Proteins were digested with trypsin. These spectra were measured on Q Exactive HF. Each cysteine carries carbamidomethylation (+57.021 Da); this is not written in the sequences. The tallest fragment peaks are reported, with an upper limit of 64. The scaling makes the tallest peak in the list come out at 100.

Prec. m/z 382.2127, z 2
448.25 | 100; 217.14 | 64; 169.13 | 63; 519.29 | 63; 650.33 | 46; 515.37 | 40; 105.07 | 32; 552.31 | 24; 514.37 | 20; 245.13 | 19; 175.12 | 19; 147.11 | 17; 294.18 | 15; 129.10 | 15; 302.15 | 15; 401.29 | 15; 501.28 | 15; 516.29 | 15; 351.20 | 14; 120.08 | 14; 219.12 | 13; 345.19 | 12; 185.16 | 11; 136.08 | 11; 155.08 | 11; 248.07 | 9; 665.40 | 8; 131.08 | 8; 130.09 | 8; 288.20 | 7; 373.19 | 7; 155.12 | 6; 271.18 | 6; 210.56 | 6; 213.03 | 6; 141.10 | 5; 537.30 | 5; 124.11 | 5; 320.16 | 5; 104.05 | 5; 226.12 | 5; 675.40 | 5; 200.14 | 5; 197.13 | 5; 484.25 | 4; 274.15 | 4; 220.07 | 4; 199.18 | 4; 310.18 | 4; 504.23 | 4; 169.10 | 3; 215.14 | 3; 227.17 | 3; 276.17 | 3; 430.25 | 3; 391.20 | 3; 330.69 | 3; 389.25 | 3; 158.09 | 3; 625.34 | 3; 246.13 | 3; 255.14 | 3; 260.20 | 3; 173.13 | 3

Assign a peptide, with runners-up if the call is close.
1) IMAPGFK [99%]

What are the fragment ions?
| m/z | ion |
|---|---|
| 147.11 | y1 |
| 294.18 | y2 |
| 351.20 | y3 |
| 448.25 | y4 |
| 519.29 | y5 |
| 650.33 | y6 |
| 245.13 | b2 |
| 129.10 | y1-H2O |
| 130.09 | y1-NH3 |
| 276.17 | y2-H2O |
| 430.25 | y4-H2O |
| 217.14 | a2 |
| 141.10 | internal-AP-CO |
| 155.08 | internal-PG |
| 169.10 | internal-AP |
| 226.12 | internal-APG |
| 302.15 | internal-PGF |
| 373.19 | internal-APGF |
| 104.05 | immonium M |
| 120.08 | immonium F |

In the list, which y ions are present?
y1, y2, y3, y4, y5 and y6.